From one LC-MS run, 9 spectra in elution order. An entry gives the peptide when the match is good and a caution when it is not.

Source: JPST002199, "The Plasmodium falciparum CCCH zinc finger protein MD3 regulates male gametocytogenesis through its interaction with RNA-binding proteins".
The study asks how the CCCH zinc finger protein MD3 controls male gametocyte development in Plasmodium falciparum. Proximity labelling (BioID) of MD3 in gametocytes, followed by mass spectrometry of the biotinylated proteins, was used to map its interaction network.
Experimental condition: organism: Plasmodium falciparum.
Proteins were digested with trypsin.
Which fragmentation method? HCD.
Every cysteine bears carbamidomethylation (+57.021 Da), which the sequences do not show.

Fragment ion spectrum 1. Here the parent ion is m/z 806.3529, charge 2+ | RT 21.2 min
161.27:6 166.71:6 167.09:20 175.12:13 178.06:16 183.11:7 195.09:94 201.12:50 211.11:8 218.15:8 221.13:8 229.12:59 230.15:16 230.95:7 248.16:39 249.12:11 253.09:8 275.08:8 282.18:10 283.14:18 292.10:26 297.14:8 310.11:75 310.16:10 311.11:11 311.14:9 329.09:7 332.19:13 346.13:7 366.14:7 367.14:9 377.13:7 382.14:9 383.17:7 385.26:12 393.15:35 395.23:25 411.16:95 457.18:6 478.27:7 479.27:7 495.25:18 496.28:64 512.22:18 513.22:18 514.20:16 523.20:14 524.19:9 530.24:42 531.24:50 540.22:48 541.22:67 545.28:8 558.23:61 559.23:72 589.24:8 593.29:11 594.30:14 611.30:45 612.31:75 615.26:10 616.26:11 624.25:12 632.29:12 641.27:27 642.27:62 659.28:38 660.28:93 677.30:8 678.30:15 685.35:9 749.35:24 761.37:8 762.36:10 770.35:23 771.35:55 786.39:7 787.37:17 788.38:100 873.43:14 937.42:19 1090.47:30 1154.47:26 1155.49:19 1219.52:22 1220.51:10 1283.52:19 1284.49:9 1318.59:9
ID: EVVEGCSTGM[Oxidation]CPLR as its M+1 isotope, probability 99%
Modified residues: oxidation on M10
Explained intensity: 18%
Bond coverage: 8 of 13
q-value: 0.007
Identified fragments: y1+ (175.12); a2+ (201.12); b2-H2O+ (211.11); b2+ (229.12); y3+ (385.26); y9-H2O++ (540.22); y4+ (545.28); y11++ (642.27); y6+ (749.35); y7-CH4SO+ (786.39); y8-CH4SO+ (873.43); y8+ (937.42); y10+ (1154.47); y11-CH4SO+ (1219.52); y11+ (1283.52); y12-CH4SO+ (1318.59)

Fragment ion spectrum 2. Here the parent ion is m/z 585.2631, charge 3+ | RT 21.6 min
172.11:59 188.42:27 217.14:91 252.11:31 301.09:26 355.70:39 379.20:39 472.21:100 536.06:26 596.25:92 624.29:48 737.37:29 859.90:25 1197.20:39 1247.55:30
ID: MIQHNISSNMGCTMK as its M+2 isotope, probability 90%
Modified residues: only the fixed ones
Explained intensity: 47%
Bond coverage: 4 of 14
Identified fragments: a2+ (217.14); internal HN (252.11); y3+ (379.20); y5+ (596.25); b5+ (624.29); b6+ (737.37)

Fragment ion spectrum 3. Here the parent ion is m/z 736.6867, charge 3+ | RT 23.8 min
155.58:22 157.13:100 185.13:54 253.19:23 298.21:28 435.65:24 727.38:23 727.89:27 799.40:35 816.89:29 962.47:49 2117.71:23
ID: ALIYDNNNNNVYTHNVNSK as its M+1 isotope, probability 55%; or something unlisted, probability 45%
Identified fragments: a2+ (157.13); b2+ (185.13); b3+ (298.21); y7+ (799.40); y8+ (962.47)

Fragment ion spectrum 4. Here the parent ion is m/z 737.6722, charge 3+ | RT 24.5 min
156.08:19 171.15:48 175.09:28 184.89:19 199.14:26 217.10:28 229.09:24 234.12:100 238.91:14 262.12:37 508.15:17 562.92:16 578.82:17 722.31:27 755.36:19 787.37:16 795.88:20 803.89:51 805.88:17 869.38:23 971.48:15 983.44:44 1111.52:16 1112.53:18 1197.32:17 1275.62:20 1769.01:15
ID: NFNNNPNGNIKNFTNDNMK as its M+1 isotope, probability 85%; or something unlisted, probability 15%
Modified residues: none
Explained intensity: 51%
Bond coverage: 7 of 18
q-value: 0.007
Identified fragments: internal NN (229.09); a2+ (234.12); b2+ (262.12); y6+ (722.31); y13++ (755.36); y14++ (803.89); y7+ (869.38); y8+ (983.44); y9+ (1111.52); y9+ isotope (1112.53)

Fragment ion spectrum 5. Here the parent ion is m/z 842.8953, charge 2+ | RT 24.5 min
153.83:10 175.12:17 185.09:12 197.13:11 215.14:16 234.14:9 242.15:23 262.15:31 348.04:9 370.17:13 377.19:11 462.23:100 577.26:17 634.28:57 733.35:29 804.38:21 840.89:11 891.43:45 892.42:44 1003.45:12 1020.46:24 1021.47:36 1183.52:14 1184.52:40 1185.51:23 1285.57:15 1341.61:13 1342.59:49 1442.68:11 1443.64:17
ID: TLYNRQDESSDISR as its M+1 isotope, probability 30%; or TLYN[Deamidated]RQDESSDISR, probability 25%; or TLYNRQ[Deamidated]DESSDISR, probability 10%; or EKEMARFECELSR, probability 5%; or something unlisted, probability 30%
Identified fragments under the best match: y1+ (175.12); b2-H2O+ (197.13); b2+ (215.14); y2+ (262.15); b7+ (891.43); b8-NH3+ (1003.45); b8+ (1020.46); b8+ isotope (1021.47)

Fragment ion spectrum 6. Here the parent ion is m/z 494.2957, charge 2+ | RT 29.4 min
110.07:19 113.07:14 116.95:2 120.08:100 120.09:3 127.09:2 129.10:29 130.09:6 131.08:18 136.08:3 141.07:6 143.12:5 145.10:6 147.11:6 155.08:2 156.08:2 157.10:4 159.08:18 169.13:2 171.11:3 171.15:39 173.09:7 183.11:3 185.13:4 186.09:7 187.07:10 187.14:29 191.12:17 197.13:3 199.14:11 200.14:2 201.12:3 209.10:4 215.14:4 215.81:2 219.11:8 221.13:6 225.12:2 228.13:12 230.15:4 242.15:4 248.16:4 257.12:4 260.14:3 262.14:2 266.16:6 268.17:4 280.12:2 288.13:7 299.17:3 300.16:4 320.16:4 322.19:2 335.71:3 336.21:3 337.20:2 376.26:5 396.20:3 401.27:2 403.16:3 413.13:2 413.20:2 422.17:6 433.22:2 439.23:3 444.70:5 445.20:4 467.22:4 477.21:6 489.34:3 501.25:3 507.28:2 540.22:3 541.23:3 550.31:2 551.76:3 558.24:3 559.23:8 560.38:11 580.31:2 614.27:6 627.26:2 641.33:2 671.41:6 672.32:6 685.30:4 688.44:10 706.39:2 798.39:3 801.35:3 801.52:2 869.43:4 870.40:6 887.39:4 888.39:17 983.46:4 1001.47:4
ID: DALQAIKTK, probability 90%
Modified residues: none
Explained intensity: 19%
Bond coverage: 7 of 8
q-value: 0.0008
Identified fragments: y1-H2O+ (129.10); y1-NH3+ (130.09); y1+ (147.11); a2+ (159.08); b2+ (187.07); y2-H2O+ (230.15); y2+ (248.16); b3+ (300.16); y6-H2O++ (335.71); y6-NH3++ (336.21); y3+ (376.26); y7++ (401.27); y4+ (489.34); y5+ (560.38); y6-NH3+ (671.41); y6+ (688.44); y7+ (801.52)

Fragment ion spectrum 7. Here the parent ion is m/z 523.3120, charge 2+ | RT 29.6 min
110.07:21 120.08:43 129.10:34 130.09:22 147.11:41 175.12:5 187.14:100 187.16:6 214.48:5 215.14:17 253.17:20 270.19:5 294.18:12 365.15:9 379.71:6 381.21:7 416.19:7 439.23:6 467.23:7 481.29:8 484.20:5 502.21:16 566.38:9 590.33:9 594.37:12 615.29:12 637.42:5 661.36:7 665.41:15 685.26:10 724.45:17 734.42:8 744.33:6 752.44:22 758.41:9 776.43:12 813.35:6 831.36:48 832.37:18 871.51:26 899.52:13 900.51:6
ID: IRPNIASFK, probability 99%
Modified residues: none
Explained intensity: 53%
Bond coverage: 6 of 8
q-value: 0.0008
Identified fragments: imm F (120.08); y1-H2O+ (129.10); y1-NH3+ (130.09); y1+ (147.11); b2-NH3+ (253.17); b2+ (270.19); y2+ (294.18); y7-H2O++ (379.71); y3+ (381.21); b4+ (481.29); a5+ (566.38); b5+ (594.37); a6+ (637.42); y6-H2O+ (661.36); b6+ (665.41); a7+ (724.45); b7-H2O+ (734.42); b7+ (752.44); y7-H2O+ (758.41); y7+ (776.43); a8+ (871.51); b8+ (899.52)

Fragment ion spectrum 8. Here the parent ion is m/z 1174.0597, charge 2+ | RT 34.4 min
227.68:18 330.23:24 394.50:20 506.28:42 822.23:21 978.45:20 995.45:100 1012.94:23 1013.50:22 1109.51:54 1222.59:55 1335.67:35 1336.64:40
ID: NINNDNNNVILNPNYDMISR, probability 90%
Modified residues: none
Explained intensity: 65%
Bond coverage: 5 of 19
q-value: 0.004
Identified fragments: y4+ (506.28); y8-NH3+ (978.45); y8+ (995.45); y9+ (1109.51); y10+ (1222.59); y11+ (1335.67)

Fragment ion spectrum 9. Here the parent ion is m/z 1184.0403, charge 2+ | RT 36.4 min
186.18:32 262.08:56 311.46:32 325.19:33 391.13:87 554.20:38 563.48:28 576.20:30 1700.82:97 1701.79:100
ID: TCEYLPNLLTSEEVNDNNNK, probability 60%; or something unlisted, probability 40%
Identified fragments: b2+ (262.08); internal LPN (325.19); b3+ (391.13); b4+ (554.20); y15+ (1700.82)